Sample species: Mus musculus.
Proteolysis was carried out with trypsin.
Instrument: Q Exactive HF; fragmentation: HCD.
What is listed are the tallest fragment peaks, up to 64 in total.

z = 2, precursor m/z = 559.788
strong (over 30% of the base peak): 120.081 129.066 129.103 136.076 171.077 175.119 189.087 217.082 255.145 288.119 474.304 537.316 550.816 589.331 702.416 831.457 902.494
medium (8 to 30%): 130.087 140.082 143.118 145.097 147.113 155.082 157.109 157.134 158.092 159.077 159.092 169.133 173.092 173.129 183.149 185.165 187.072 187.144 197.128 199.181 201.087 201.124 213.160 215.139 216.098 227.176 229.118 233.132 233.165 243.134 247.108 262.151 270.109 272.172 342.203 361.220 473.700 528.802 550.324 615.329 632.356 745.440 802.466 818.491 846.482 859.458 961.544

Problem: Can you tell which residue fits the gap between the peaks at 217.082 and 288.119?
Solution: The step is 71.037; alanine (A) has residue mass 71.037 and matches it.

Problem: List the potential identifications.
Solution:
#1 TDAELDLVSR, firm, 99%

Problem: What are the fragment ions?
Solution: 157.109 is y1-H2O+; 158.092 is y1-NH3+; 175.119 is y1+; 189.087 is a2+; 217.082 is b2+; 262.151 is y2+; 270.109 is b3-H2O+; 288.119 is b3+; 342.203 is int. LDL; 361.220 is y3+; 474.304 is y4+; 589.331 is y5+; 702.416 is y6+; 831.457 is y7+; 902.494 is y8+

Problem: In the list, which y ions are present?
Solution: y1, y2, y3, y4, y5, y6, y7 and y8.

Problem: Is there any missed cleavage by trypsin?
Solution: The peptide contains none.

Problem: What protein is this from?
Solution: C-1-tetrahydrofolate synthase, cytoplasmic (Mthfd1, Q922D8), residues 763 to 772.

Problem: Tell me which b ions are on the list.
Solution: b2 and b3.